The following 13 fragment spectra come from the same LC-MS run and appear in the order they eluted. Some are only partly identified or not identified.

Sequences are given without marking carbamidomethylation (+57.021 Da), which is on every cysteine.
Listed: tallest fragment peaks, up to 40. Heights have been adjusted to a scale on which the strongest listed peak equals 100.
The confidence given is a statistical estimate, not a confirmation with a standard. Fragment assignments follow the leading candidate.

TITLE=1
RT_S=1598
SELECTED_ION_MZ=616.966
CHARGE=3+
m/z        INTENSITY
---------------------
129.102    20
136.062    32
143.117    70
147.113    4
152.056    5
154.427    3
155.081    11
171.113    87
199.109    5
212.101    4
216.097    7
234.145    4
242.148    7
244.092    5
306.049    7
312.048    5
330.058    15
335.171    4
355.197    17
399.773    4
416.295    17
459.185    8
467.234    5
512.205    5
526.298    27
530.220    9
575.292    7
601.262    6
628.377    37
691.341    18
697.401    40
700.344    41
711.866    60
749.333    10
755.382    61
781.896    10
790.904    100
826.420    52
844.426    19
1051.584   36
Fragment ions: {"y1 +K": 147.113, "y3 +RL": 416.295, "y5 +PD": 628.377, "y9^2": 575.292, "b2 +VA": 171.113, "b3 +A": 242.148, "y1-18": 129.102, "y6-98": 697.401, "y9-98": 1051.584, "y9-98^2": 526.298, "y13-98^2": 711.866, "y14-98^2": 755.382, "y15-98^2": 790.904, "y16-98^2": 826.420, "a2": 143.117, "int. ASG": 216.097, "int. QD": 244.092, "int. PEK": 355.197}
Best hit: VAASGAQDPEKS[Phospho]PDRLK (99%)

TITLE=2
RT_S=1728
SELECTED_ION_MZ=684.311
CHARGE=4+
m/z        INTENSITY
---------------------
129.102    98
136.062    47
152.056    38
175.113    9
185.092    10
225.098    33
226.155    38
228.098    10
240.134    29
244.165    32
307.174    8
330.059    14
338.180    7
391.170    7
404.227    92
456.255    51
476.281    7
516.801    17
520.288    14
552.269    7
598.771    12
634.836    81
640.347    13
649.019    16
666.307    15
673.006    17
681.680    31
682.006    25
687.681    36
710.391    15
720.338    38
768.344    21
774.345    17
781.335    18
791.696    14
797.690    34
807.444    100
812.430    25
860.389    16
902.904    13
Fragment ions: {"y4": 476.281, "y5^2 +H": 307.174, "y6 +P": 710.391, "y7 +P": 807.444, "y7^2": 404.227, "y9^2 +PK": 516.801, "y19^3": 720.338, "b3-18": 228.098}
Best hit: GSTTNDPPKQS[Phospho]PGSTS[Phospho]PKPPHTLSR (35%) / GSTTNDPPKQS[Phospho]PGS[Phospho]TSPKPPHTLSR (15%) / GSTTNDPPKQS[Phospho]PGST[Phospho]SPKPPHTLSR (10%) / GSTTNDPPKQSPGS[Phospho]TS[Phospho]PKPPHTLSR (5%)

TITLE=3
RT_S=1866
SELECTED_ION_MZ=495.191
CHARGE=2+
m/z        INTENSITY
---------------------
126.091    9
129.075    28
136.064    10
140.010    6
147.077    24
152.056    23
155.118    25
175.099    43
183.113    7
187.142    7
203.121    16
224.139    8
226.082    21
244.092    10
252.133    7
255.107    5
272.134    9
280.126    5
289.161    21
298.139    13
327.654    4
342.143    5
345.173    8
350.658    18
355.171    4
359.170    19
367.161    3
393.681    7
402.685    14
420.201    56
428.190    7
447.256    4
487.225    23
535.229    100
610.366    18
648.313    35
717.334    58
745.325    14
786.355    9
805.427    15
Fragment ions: {"y2 +NR": 289.161, "y3 +M": 420.201, "y4 +D": 535.229, "y5 +L": 648.313, "y2-17": 272.134, "y6-98": 717.334, "y6-98^2": 359.170, "y7-98^2": 402.685, "b3-98": 244.092, "a2": 147.077}
Best hit: SSS[Phospho]LDMNR (95%)

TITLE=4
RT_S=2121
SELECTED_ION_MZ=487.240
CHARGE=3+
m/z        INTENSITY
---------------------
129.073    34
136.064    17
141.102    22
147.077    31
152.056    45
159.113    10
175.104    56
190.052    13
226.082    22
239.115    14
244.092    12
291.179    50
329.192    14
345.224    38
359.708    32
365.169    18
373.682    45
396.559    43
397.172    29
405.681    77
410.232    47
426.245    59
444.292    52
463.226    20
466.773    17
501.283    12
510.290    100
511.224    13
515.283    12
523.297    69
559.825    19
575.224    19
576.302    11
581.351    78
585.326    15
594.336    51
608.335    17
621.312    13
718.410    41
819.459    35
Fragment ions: {"y3 +GLR": 345.224, "y4 +V": 444.292, "y5 +H": 581.351, "y5^2": 291.179, "y6 +H": 718.410, "y6^2": 359.708, "y7 +T": 819.459, "y7^2": 410.232, "y8^2 +L": 466.773, "y9^2 +S": 510.290, "y10^2 +V": 559.825, "y9-18^2": 501.283, "y11-98^2": 594.336, "b3-98": 244.092, "a2": 147.077, "int. TH": 239.115}
Best hit: SSS[Phospho]VSLTHHVGLR (85%) / S[Phospho]SSVSLTHHVGLR (10%) / SS[Phospho]SVSLTHHVGLR (5%)

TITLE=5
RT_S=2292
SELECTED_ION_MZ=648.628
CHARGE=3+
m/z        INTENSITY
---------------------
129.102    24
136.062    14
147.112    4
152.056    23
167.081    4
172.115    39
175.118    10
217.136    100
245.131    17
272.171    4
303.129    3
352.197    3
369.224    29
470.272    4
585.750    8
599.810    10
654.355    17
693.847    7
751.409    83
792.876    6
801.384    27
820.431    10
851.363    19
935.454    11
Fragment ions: {"y1 +R": 175.118, "y2 +P": 272.171, "y3 +P": 369.224, "y4 +T": 470.272, "y6 +PS": 654.355, "y7 +P": 751.409, "y10^2 +HDS[Phospho]": 585.750, "b2 +MI": 245.131, "y3-17": 352.197, "y8-98": 820.431, "y9-98": 935.454, "y13-98^2": 693.847, "y15-98^2": 801.384, "a2": 217.136, "int. TNS": 303.129}
Best hit: MITNSLNHDS[Phospho]PPSTPPR (99%)

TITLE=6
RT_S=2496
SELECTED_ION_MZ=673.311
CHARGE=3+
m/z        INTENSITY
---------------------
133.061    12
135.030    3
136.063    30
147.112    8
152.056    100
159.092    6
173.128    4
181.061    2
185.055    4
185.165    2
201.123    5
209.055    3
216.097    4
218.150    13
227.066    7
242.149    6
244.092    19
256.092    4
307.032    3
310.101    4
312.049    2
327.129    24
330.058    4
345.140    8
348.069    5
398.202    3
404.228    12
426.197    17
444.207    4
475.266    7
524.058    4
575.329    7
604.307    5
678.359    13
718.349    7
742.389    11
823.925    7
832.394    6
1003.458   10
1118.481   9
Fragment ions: {"y1 +K": 147.112, "y2 +A": 218.150, "y3 +W": 404.228, "y4 +A": 475.266, "y5 +E": 604.307, "y6 +N": 718.349, "y7 +N": 832.394, "y9 +GN": 1003.458, "y10 +D": 1118.481, "b2 +DQ": 244.092, "b3 +T": 345.140, "b4 +V": 444.207, "y2-17": 201.123, "b2-17": 227.066, "b3-18": 327.129, "b4-18": 426.197, "a2": 216.097, "int. IQ": 242.149, "immonium W": 159.092}
Best hit: DQTVIQNTDGNNNEAWAK (99%)

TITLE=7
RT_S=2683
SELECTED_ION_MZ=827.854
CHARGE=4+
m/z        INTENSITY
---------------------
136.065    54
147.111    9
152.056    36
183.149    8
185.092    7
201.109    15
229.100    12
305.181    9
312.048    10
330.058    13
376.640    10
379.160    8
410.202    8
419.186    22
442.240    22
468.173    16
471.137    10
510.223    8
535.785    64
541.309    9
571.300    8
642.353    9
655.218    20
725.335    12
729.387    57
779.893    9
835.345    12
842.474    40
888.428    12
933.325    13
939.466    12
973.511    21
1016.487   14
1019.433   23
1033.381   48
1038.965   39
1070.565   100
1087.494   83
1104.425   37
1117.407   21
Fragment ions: {"y1 +K": 147.111, "y3 +SA": 305.181, "y4 +H": 442.240, "y5 +V": 541.309, "y6 +T": 642.353, "y7 +S": 729.387, "y8 +L": 842.474, "y9 +M": 973.511, "y10 +P": 1070.565, "y10^2": 535.785, "y11^2 +A": 571.300, "y20^2": 1038.965, "y21^2 +P": 1087.494, "y21^3": 725.335, "b4-98": 471.137, "b6-98": 655.218, "b7-98^2": 376.640, "b10-18": 1117.407, "int. PS": 185.092, "int. PM": 229.100, "int. PPSQ": 410.202}
Best hit: S[Phospho]PHS[Phospho]PSPIATPPSQSSSCSDAPMLSTVHSAK (55%) / SPHS[Phospho]PS[Phospho]PIATPPSQSSSCSDAPMLSTVHSAK (30%) / S[Phospho]PHSPS[Phospho]PIATPPSQSSSCSDAPMLSTVHSAK (10%)

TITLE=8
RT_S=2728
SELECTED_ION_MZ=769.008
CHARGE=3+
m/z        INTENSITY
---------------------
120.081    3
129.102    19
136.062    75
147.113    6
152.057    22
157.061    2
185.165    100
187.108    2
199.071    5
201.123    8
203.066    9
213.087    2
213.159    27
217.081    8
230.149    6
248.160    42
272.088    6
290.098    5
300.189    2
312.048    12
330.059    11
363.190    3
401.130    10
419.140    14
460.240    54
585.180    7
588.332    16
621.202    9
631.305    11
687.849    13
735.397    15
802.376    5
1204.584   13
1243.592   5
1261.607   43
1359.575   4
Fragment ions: {"y1 +K": 147.113, "y2 +T": 248.160, "y3 +D": 363.190, "y4 +P": 460.240, "y5 +K": 588.332, "y6 +F": 735.397, "y12": 1359.575, "b2 +VI": 213.159, "b3 +S": 300.189, "b6 +DSE": 631.305, "y1-18": 129.102, "y2-18": 230.149, "y11-98": 1204.584, "y12-98": 1261.607, "y13-98^2": 687.849, "a2": 185.165, "int. SE-18": 199.071, "int. IS": 201.123, "int. SD": 203.066, "int. PD": 213.087, "int. SE": 217.081, "int. SDS-18": 272.088, "int. SDS": 290.098, "int. SDSE": 419.140, "immonium F": 120.081}
Best hit: VISDSESDIGGS[Phospho]DVEFKPDTK (99%)

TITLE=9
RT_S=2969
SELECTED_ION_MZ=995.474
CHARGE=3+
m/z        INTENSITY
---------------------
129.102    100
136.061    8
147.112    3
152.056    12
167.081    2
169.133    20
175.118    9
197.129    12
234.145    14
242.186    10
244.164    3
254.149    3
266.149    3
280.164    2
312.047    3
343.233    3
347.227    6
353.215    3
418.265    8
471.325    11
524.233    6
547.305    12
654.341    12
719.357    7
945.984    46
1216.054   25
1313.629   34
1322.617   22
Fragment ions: {"y1 +K": 147.112, "y2 +S": 234.145, "y3 +L": 347.227, "y4 +A": 418.265, "y5 +E": 547.305, "y7 +GD": 719.357, "b2 +IK": 242.186, "y1-18": 129.102}
Best hit: IKPVTENLVLSSHTGFCQSS[Phospho]GDEALSK (30%) / IKPVTENLVLSSHTGFCQS[Phospho]SGDEALSK (25%) / IKPVTENLVLSS[Phospho]HTGFCQSSGDEALSK (10%) / IKPVTENLVLS[Phospho]SHTGFCQSSGDEALSK (10%)

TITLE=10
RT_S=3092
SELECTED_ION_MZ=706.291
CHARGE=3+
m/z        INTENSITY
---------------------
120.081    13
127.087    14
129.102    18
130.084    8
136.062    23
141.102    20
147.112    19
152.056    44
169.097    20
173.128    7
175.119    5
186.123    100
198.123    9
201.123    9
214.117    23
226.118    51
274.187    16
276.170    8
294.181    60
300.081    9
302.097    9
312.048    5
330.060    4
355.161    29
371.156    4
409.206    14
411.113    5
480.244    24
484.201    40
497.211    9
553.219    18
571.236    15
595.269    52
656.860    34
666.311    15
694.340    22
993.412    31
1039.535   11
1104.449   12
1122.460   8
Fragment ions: {"y1 +K": 147.112, "y2 +F": 294.181, "y3 +D": 409.206, "y4 +A": 480.244, "y5 +D": 595.269, "y6 +V": 694.340, "b2 +NV": 214.117, "y1-18": 129.102, "y1-17": 130.084, "y2-18": 276.170, "y9-98": 993.412, "y9-98^2": 497.211, "y10-98": 1122.460, "a2": 186.123, "int. SL-28": 173.128, "int. PQ-28": 198.123, "int. SL": 201.123, "int. PQ": 226.118, "int. DAD": 302.097, "int. PQE": 355.161, "int. PQEE": 484.201, "int. PQEES": 571.236, "immonium F": 120.081}
Best hit: NVPQEESLEDS[Phospho]DVDADFK (95%)

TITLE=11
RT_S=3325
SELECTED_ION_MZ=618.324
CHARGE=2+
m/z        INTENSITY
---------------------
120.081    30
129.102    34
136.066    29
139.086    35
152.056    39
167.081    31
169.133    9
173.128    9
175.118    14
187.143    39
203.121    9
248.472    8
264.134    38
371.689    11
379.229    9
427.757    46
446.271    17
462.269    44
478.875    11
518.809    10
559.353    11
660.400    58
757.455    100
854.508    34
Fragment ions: {"y1 +R": 175.118, "y4 +GTL": 446.271, "y5 +L": 559.353, "y6 +T": 660.400, "y7 +P": 757.455, "y7^2": 379.229, "y8 +P": 854.508, "y8^2": 427.757, "y9-98^2": 462.269, "y10-98^2": 518.809, "a2": 187.143}
Best hit: TIS[Phospho]PPTLGTLR (98%)

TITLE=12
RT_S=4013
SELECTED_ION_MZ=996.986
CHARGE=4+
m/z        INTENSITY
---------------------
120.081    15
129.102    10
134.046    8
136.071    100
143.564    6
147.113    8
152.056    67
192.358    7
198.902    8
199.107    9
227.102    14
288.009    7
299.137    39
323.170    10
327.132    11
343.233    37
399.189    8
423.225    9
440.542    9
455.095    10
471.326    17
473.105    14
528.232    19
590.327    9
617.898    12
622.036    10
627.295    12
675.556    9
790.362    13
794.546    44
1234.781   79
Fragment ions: {"y1 +K": 147.113, "y3 +PV": 343.233, "y4 +K": 471.326, "y7 +PII": 794.546, "y11": 1234.781, "y11^2": 617.898, "b2 +YY": 327.132, "y1-18": 129.102, "a2": 299.137}
Best hit: YYPT[Phospho]AEEVYGPEVETIVQEEDTQPLTEPIIKPVK (15%) / YYPTAEEVY[Phospho]GPEVETIVQEEDTQPLTEPIIKPVK (15%) / YYPTAEEVYGPEVET[Phospho]IVQEEDTQPLTEPIIKPVK (15%) / YYPTAEEVYGPEVETIVQEEDT[Phospho]QPLTEPIIKPVK (10%)

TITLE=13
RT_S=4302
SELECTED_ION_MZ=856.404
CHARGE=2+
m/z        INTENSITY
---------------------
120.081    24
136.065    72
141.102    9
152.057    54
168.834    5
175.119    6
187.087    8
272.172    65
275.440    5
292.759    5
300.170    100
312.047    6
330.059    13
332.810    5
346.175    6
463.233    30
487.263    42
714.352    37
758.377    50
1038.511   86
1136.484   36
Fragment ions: {"y1 +R": 175.119, "y2 +P": 272.172, "y9": 1136.484, "b2 +LW": 300.170, "b3 +Y": 463.233, "y9-98": 1038.511, "immonium F": 120.081}
Best hit: LWYLPFQNPNS[Phospho]PR (90%)

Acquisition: Taxonomy: Homo sapiens. Conditions of this sample: material: cancer cell line. The peptides come from proteins digested with trypsin. Which instrument? Q Exactive Plus.